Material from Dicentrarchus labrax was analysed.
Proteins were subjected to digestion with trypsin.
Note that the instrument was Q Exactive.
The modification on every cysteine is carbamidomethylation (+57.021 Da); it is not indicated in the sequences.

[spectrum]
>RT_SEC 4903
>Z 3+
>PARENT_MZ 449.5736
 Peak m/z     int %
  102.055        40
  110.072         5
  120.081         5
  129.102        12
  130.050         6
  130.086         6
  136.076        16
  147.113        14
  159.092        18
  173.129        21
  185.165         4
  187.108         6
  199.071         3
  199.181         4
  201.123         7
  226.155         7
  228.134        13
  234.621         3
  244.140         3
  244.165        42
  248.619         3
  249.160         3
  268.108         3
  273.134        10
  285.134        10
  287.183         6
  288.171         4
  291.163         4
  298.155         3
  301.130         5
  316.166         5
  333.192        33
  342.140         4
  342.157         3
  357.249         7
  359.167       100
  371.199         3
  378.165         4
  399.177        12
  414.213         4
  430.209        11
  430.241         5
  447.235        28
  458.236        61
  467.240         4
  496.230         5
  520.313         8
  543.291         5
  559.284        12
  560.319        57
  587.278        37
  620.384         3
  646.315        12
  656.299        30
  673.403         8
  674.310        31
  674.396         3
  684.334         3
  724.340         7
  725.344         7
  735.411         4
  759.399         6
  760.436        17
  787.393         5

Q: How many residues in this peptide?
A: 11 residues.

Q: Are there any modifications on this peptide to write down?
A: Negative.

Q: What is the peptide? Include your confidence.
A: RSDVESILNWK
ID confidence: 0.99

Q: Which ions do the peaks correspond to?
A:
* 102.055 = Imm-E
* 129.102 = y1-H2O
* 130.086 = y1-NH3
* 147.113 = y1
* 159.092 = Imm-W
* 173.129 = internal SI-CO
* 201.123 = internal SI
* 228.134 = internal LN
* 244.140 = b2
* 273.134 = internal NW-CO
* 285.134 = b5-H2O^2
* 301.130 = internal NW
* 316.166 = y2-NH3
* 333.192 = y2
* 342.140 = b3-NH3
* 359.167 = b3
* 414.213 = internal LNW
* 430.209 = y3-NH3
* 430.241 = a4
* 447.235 = y3
* 458.236 = b4
* 543.291 = y4-NH3
* 559.284 = a5
* 560.319 = y4
* 587.278 = b5
* 646.315 = a6
* 656.299 = b6-H2O
* 673.403 = y5
* 674.310 = b6
* 759.399 = a7
* 760.436 = y6
* 787.393 = b7

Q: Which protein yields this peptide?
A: Cytoplasmic aconitate hydratase (A0A8C4E7S4), residues 61 to 71 (not unique: other genes encoding it, 5).

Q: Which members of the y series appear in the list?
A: y1, y2, y3, y4, y5 and y6.

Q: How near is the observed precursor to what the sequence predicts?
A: The theoretical m/z is 449.5736, which gives an error of 0.0 ppm.

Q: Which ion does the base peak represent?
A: m/z 359.167 is b3: the first 3 residues (RSD), charge 1+.